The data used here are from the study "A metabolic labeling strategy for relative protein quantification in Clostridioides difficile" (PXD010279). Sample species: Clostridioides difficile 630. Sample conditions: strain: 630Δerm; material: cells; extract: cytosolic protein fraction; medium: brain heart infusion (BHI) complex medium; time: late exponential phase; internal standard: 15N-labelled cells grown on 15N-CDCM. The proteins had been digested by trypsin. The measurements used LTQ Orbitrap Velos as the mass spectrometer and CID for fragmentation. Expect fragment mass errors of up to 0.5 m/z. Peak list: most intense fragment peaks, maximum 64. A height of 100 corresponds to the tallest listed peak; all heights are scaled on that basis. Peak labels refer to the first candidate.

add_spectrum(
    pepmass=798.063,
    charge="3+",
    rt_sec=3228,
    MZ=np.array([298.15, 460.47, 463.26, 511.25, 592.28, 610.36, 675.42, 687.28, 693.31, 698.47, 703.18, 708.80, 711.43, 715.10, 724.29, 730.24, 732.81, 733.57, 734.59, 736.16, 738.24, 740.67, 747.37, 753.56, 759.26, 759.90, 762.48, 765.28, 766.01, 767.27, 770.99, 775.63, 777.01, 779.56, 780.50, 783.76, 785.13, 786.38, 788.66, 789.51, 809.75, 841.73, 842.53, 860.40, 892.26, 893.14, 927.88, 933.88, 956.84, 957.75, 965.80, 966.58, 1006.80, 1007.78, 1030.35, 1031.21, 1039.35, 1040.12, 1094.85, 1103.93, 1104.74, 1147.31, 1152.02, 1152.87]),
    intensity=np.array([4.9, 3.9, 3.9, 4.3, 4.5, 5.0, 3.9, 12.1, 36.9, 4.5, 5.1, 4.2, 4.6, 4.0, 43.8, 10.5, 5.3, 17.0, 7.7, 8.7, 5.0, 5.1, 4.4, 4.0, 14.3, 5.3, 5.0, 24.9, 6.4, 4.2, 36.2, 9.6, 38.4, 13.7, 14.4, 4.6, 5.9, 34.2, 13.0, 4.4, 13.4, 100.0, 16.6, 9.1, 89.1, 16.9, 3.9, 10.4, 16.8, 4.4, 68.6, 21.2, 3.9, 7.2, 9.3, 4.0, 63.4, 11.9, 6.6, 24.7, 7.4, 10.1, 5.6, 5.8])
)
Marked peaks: 460.47 = y4; 841.73 = y15(2+); 892.26 = y16(2+); 965.80 = y17(2+); 1039.35 = y18(2+); 1103.93 = y19(2+); 736.16 = y19(3+); 1147.31 = y20(2+); 765.28 = y20(3+); 463.26 = b4; 610.36 = b5; 711.43 = b6; 788.66 = b14(2+); 298.15 = b3-H2O; 592.28 = b5-H2O; 779.56 = b14-H2O(2+); 693.31 = y18(3+) or b6-H2O
Peptide candidates:
* VSEFM[Oxidation]TPM[Oxidation]SSIVYANKDVTLK (confidence 0.90)
PTMs: oxidation on M5 and oxidation on M8
Calculated monoisotopic mass: 2391.1702 Da
Intensity explained: 49%
Backbone bonds with an ion: 8 of 20
Protein's organism: Clostridioides difficile
Neutral mass: 2391.167 Da